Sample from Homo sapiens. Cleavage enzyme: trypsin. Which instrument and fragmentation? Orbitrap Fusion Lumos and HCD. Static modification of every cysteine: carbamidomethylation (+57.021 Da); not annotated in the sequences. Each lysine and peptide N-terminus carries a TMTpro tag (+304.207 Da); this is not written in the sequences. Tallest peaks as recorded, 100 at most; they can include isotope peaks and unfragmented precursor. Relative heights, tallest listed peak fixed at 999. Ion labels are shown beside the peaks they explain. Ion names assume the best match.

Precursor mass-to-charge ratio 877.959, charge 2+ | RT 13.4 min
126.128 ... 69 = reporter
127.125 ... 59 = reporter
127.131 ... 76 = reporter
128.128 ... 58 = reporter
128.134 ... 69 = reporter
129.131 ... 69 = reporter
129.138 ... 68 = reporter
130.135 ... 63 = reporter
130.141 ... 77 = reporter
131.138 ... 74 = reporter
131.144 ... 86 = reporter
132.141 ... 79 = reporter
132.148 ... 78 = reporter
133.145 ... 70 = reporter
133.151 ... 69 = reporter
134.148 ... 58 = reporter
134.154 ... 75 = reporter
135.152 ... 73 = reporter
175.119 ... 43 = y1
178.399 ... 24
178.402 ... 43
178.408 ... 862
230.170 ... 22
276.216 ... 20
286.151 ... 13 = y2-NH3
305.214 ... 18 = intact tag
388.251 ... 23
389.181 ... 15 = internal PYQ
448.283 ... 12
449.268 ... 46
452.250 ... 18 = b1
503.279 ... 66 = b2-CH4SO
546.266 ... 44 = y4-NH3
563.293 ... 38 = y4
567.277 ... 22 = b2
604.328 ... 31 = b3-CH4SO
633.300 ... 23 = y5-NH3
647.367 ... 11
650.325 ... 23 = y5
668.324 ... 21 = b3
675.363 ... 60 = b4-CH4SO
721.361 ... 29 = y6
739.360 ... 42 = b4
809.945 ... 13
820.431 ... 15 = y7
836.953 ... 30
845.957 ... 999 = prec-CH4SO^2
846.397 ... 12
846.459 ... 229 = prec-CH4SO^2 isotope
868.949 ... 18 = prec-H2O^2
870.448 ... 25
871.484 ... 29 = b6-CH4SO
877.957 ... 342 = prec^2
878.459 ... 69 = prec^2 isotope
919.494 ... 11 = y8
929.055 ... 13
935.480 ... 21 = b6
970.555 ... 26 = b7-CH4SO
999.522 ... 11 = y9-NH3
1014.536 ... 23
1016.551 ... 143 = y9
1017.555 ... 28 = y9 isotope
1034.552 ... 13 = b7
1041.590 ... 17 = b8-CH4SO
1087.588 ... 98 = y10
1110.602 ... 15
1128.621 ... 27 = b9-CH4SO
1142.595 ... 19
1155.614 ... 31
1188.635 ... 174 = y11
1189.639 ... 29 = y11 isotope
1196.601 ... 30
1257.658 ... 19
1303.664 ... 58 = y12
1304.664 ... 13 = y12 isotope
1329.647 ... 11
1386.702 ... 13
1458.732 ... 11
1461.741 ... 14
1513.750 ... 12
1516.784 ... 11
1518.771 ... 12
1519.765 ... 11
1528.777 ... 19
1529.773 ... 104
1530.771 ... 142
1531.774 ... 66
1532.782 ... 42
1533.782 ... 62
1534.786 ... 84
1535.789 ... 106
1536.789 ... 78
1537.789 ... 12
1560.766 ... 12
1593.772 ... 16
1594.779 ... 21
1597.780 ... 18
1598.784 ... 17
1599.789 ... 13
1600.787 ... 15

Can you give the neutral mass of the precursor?
In daltons, 1753.903, from (m/z − 1.00728) × 2.

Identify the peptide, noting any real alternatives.
M(+15.99)DTAPVVASPYQR - very strong, 99%